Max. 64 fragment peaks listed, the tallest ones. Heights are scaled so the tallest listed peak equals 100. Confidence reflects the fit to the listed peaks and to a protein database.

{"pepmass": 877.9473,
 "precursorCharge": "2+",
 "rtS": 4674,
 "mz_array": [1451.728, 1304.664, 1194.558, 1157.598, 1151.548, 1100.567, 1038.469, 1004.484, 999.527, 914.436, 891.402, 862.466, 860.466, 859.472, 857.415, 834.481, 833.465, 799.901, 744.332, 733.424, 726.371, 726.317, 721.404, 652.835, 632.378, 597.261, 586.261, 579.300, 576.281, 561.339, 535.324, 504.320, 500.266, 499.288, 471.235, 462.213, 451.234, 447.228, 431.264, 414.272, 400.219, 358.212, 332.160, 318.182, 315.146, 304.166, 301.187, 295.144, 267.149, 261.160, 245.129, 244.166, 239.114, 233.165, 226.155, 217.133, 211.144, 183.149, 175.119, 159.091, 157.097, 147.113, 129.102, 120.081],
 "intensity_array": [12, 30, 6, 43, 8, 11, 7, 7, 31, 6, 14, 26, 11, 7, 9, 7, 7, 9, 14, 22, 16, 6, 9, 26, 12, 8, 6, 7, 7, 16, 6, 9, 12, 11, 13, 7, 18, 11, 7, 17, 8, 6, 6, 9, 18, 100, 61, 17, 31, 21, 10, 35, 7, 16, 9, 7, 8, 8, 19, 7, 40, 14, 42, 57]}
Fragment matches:
147.113  y1 +K
244.166  y2 +P
301.187  y3 +G
414.272  y4 +L
561.339  y5 +F
632.378  y6 +A
733.424  y7 +T
862.466  y8 +E
999.527  y9 +H
500.266  y9++
1100.567  y10 +T
1157.598  y11 +G
579.300  y11++
1304.664  y12 +F
652.835  y12++
1451.728  y13 +F
726.371  y13++
799.901  y14++ +F
157.097  b1 +[Carbamyl]-I
304.166  b2 +F
451.234  b3 +F
1194.558  b10
226.155  y2-H2O
358.212  y7-H2O++
129.102  a1
233.165  int FL-CO
239.114  int TH
261.160  int FL
267.149  int FF-CO
295.144  int FF
318.182  int FLG
120.081  immonium F
Sequence: [Carbamyl]-IFFFGTHETAFLGPK (very strong)
Formula: C86H119N19O21
Calculated mass: 1753.8828 Da
Bond coverage: 14 of 14

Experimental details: Organism: Homo sapiens. Recorded for this sample: clinical group: histologically normal; time: adult; material: CD4+ T cells; extract: basic reversed-phase peptide fractionation; method: basic reversed-phase fractionation, LTQ Orbitrap Elite; fraction: 04. Dissociation method: HCD.